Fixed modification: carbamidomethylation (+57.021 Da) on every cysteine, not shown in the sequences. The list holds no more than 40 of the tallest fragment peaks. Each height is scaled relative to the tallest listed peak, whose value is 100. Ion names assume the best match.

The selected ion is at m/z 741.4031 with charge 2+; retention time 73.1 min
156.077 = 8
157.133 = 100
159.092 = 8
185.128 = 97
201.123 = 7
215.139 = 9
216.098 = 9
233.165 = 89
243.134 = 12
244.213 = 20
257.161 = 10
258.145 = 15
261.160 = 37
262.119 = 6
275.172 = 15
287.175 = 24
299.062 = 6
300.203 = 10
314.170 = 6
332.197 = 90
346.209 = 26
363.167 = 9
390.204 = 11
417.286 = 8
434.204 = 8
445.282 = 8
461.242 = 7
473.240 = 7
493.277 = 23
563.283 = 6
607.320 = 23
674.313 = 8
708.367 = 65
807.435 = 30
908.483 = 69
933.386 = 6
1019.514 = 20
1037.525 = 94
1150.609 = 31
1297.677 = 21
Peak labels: 275.172 is y2 +QK, 346.209 is y3 +A, 493.277 is y4 +F, 607.320 is y5 +N, 708.367 is y6 +T, 807.435 is y7 +V, 908.483 is y8 +T, 1037.525 is y9 +E, 1150.609 is y10 +I, 1297.677 is y11 +F, 185.128 is b2 +AI, 332.197 is b3 +F, 445.282 is b4 +I, 257.161 is y2-H2O, 258.145 is y2-NH3, 1019.514 is y9-H2O, 157.133 is a2, 417.286 is a4, 201.123 is TV internal, 215.139 is IE-CO internal, 216.098 is TN internal, 233.165 is IF-CO internal, 243.134 is IE internal, 261.160 is IF internal, 262.119 is NF internal, 363.167 is TNF internal, 390.204 is FIE internal, 434.204 is TNFA internal
Proposed sequence: AIFIETVTNFAQK (firm)
Formula: C69H108N16O20 | Calculated monoisotopic mass: 1480.7926 Da | Mass error: -0.6 ppm | Matched intensity: 89% | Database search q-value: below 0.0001 | Neutral mass: 1480.792 Da | Order taken from the database: A1-I2, Q12-K13

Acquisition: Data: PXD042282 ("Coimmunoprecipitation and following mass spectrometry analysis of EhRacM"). The biological material was derived from Entamoeba histolytica HM-1:IMSS. Sample conditions: strain: HM-1:IMSS; material: trophozoites; genotype: HA-EhRacM overexpression; treatment: DSP crosslinking; medium: BIS medium; extract: anti-HA co-immunoprecipitation eluate. The protease used was trypsin. Spectra were acquired on Orbitrap Fusion Lumos.